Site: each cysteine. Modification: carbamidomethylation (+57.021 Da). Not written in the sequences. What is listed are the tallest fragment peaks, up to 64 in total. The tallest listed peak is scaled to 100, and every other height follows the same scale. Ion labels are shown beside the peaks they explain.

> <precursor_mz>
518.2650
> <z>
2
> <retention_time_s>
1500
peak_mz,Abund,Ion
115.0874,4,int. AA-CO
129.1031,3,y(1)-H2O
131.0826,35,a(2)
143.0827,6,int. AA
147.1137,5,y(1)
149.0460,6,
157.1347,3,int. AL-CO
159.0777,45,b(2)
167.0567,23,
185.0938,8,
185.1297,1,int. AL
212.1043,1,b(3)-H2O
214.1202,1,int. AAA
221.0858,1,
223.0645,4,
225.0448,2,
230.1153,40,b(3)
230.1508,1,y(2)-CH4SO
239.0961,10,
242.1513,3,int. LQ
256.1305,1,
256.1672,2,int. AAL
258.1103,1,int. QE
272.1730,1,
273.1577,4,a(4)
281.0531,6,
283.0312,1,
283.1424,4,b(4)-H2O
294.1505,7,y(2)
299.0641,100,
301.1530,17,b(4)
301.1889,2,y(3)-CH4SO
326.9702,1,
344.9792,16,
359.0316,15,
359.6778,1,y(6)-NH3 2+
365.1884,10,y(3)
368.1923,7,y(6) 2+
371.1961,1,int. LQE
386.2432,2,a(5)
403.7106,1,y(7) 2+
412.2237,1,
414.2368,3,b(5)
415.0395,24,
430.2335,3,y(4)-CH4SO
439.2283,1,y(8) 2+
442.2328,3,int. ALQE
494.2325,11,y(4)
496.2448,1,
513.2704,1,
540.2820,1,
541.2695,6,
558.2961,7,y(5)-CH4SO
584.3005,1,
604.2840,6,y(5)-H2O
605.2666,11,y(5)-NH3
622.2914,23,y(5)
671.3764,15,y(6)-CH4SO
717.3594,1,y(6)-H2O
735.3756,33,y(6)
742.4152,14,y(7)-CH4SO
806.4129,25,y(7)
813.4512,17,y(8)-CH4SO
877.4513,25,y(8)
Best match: SAAALQEAM[Oxidation]K, 99%
Mods: oxidation on M9
Neutral mass: 1034.515 Da
Residues the ladder does not order: S1-A2

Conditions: Material from Homo sapiens was analysed. How were the ions fragmented? By HCD.